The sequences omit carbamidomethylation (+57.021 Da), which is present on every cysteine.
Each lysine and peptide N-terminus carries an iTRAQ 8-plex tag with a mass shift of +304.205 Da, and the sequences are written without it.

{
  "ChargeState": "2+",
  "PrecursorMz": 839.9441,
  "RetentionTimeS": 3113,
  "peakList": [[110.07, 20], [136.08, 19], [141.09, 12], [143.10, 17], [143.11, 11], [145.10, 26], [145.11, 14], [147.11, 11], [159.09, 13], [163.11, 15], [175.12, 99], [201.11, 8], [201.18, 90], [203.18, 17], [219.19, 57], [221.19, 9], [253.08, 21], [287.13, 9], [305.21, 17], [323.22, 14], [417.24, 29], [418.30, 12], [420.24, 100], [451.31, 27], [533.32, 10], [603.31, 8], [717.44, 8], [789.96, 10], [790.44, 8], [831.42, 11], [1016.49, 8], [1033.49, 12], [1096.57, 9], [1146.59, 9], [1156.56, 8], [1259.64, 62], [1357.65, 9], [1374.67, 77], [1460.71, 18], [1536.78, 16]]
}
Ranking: {"N[+0.9840]YGQTFIIFDR": "50%", "other": "50%"}
Neutral mass: 1677.874 Da
Assignments:
  420.24 b1
  175.12 y1
  1259.64 y10
  136.08 Y immonium
  305.21 whole tag
  831.42 prec-NH3²⁺
  1096.57 y9
  287.13 internal GQT
  1016.49 b6

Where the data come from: The sample was taken from Penaeus vannamei. Sample conditions: material: hepatopancreas; treatment: white spot syndrome virus infection; time: 12 h post infection. For digestion, trypsin was used. Instrument: Q Exactive HF.